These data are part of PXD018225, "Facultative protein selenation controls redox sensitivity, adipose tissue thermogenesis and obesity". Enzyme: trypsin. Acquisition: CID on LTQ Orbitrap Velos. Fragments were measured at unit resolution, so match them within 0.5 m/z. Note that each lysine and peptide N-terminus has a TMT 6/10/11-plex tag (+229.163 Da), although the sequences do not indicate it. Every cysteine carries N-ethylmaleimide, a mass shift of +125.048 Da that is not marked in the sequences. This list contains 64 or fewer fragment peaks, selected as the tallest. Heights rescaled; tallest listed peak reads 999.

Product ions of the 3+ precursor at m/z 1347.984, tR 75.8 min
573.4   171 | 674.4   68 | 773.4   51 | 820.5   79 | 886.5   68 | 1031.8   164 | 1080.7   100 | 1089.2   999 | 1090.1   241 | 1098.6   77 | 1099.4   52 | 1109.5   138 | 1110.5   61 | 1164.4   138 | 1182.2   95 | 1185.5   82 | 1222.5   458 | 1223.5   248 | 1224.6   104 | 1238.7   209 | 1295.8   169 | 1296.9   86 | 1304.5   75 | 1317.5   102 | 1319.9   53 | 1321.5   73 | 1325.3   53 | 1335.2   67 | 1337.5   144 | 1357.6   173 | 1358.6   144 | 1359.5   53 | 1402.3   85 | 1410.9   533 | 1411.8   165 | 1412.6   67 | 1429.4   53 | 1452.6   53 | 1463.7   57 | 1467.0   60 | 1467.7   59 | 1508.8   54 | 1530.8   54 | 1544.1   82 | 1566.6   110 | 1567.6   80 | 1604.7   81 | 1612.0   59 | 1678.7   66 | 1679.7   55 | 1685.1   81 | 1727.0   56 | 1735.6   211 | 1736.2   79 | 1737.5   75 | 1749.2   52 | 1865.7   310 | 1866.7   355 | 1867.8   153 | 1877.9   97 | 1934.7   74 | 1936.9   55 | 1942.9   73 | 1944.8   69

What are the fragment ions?
y6 = 674.4; y10 = 1109.5; y11 +L = 1222.5; y12 +D = 1337.5; y13 +D = 1452.6; y14 +N = 1566.6; y16 +WL = 1865.7; y20^2 = 1164.4; y26^2 = 1544.1; y30^2 = 1735.6; b10 = 1098.6; b11 +S = 1185.5; b13 +GD = 1357.6; b17^2 = 1031.8; b18^2 +D = 1089.2; b19^2 +W = 1182.2; b20^2 +L = 1238.7; b21^2 +N = 1295.8; b23^2 +DD = 1410.9; b24^2 +L = 1467.0; b28^2 = 1685.1; b30^2 +GA = 1749.2; b32^2 +QE = 1877.9; y24-18^2 = 1463.7; b10 M+1 = 1099.4; y10 M+1 = 1110.5; y11 M+1 = 1223.5; b13 M+1 = 1358.6; y14 M+1 = 1567.6; y16 M+1 = 1866.7

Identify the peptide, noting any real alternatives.
ASGQPQSAAASGDKAFEDWLNDDLGSYQGAQENR (prob. 0.99)

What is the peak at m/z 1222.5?
Peak at m/z 1222.5, assigned y11: the last 11 residues (LGSYQGAQENR), charge 1+.

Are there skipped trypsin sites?
Missed after K14; count 1.

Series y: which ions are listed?
y6, y10, y11, y12, y13, y14, y16, y20, y26 and y30.

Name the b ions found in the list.
b10, b11, b13, b17, b18, b19, b20, b21, b23, b24, b28, b30 and b32.